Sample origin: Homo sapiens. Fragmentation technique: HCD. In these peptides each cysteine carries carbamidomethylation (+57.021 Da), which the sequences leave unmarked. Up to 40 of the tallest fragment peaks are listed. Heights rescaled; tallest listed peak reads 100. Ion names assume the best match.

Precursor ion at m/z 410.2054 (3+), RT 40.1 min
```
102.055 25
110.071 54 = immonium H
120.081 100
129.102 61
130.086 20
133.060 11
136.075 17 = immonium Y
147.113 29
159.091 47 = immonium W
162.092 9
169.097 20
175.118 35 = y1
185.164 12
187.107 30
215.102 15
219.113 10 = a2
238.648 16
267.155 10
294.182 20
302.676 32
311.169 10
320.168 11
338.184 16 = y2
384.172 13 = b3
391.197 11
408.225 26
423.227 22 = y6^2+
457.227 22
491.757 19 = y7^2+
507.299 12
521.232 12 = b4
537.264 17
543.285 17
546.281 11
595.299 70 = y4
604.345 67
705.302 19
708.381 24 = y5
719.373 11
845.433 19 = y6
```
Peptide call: M[Oxidation]VHHLWAYR (0.99)
PTMs: oxidation on M1
Precursor mass error: -2.2 ppm
Explained intensity: 36%
Backbone bonds with an ion: 6 of 8
Neutral mass: 1227.594 Da
Stretches of unproven order: M1-V2, W6-A7